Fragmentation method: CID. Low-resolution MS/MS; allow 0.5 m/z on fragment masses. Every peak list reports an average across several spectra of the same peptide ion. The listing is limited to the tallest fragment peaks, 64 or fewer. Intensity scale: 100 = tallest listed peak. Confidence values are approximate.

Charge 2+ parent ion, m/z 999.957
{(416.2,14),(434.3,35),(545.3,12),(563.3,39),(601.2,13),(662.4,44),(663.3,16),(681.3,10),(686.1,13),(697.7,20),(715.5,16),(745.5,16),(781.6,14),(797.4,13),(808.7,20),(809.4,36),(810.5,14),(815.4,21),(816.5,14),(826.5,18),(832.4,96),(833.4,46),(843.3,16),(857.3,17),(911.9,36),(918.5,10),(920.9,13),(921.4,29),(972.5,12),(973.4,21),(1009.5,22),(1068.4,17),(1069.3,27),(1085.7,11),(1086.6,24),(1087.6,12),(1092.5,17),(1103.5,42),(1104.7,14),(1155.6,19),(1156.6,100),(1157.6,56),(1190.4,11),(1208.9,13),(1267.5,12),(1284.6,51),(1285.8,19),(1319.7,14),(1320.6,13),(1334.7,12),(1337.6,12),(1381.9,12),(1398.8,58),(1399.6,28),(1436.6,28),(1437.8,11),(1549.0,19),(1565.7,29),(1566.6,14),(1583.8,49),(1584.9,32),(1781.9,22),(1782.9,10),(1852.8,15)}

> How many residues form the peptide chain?
18 amino acid residues.

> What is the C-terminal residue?
Lysine, symbol K.

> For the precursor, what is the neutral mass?
1997.899 Da, which is the difference m/z − 1.00728 multiplied by 2.

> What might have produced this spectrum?
SAQEGQNQFLSM(+15.99)VESEAK (prob. 99%)

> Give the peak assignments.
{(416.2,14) b(4),(434.3,35) y(4),(545.3,12) y(5)-H2O,(563.3,39) y(5),(601.2,13) b(6),(662.4,44) y(6),(663.3,16) y(6) 13C,(681.3,10) unknown,(686.1,13) unknown,(697.7,20) unknown,(715.5,16) unknown,(745.5,16) unknown,(781.6,14) unknown,(797.4,13) unknown,(808.7,20) unknown,(809.4,36) y(7),(810.5,14) y(7) 13C,(815.4,21) a(8),(816.5,14) unknown,(826.5,18) b(8)-NH3,(832.4,96) unknown,(833.4,46) unknown,(843.3,16) b(8),(857.3,17) unknown,(911.9,36) y(16)-H2O++,(918.5,10) unknown,(920.9,13) y(16)++,(921.4,29) unknown,(972.5,12) b(9)-H2O,(973.4,21) b(9)-NH3,(1009.5,22) y(9),(1068.4,17) unknown,(1069.3,27) unknown,(1085.7,11) unknown,(1086.6,24) b(10)-NH3,(1087.6,12) b(10)-NH3 13C,(1092.5,17) unknown,(1103.5,42) b(10),(1104.7,14) b(10) 13C,(1155.6,19) unknown,(1156.6,100) y(10),(1157.6,56) y(10) 13C,(1190.4,11) unknown,(1208.9,13) unknown,(1267.5,12) unknown,(1284.6,51) y(11),(1285.8,19) unknown,(1319.7,14) unknown,(1320.6,13) unknown,(1334.7,12) unknown,(1337.6,12) b(12),(1381.9,12) unknown,(1398.8,58) y(12),(1399.6,28) unknown,(1436.6,28) b(13),(1437.8,11) unknown,(1549.0,19) unknown,(1565.7,29) b(14),(1566.6,14) b(14) 13C,(1583.8,49) y(14),(1584.9,32) y(14) 13C,(1781.9,22) b(16),(1782.9,10) b(16) 13C,(1852.8,15) b(17)}

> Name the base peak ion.
Peak at m/z 1156.6, assigned y(10): the last 10 residues (FLSMVESEAK), charge 1+.

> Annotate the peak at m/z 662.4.
m/z 662.4 corresponds to y(6), i.e. the last 6 residues (VESEAK), charge 1+.